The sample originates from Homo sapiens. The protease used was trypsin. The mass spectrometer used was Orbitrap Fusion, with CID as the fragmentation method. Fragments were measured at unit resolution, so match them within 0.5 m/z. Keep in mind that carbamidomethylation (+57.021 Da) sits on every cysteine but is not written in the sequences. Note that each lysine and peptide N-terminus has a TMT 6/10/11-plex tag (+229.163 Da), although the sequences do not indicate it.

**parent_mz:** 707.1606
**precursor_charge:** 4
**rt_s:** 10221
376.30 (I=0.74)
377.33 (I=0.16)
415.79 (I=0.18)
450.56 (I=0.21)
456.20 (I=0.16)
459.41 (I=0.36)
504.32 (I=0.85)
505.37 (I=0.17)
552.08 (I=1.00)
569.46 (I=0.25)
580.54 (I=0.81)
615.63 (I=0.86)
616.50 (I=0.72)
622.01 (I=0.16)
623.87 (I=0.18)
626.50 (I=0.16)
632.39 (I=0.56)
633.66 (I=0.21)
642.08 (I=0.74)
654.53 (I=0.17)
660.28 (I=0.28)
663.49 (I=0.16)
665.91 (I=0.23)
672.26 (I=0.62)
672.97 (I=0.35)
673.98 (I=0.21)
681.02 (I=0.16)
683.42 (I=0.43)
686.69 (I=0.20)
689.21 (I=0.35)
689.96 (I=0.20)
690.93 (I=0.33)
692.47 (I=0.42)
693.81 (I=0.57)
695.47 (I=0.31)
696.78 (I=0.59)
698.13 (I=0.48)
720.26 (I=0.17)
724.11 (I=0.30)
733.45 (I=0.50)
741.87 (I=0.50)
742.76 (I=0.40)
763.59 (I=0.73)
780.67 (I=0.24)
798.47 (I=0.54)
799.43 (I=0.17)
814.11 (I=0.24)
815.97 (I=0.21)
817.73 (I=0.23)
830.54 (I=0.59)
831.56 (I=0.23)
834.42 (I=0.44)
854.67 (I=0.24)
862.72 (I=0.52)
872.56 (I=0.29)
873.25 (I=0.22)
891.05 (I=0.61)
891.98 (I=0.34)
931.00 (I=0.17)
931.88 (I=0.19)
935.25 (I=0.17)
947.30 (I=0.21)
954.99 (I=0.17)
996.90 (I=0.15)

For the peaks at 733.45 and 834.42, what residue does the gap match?
The gap amounts to 100.97; the matching residue is threonine (T) at residue mass 101.05.

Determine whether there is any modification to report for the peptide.
No.

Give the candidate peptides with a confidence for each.
* IILGGFSQGGALSLYTALTTQQK - 0.99

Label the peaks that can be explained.
376.30 y1, 504.32 y2, 632.39 y3, 733.45 y4, 834.42 y5, 741.87 y11^2, 798.47 y12^2, 862.72 y14^2, 891.05 y15^2, 954.99 y16^2, 569.46 b3, 626.50 b4, 683.42 b5, 830.54 b6, 672.26 b12^2, 996.90 b18^2, 663.49 b12-18^2, 931.00 b17-18^2, 377.33 y1 iso1, 505.37 y2 iso1, 831.56 b6 iso1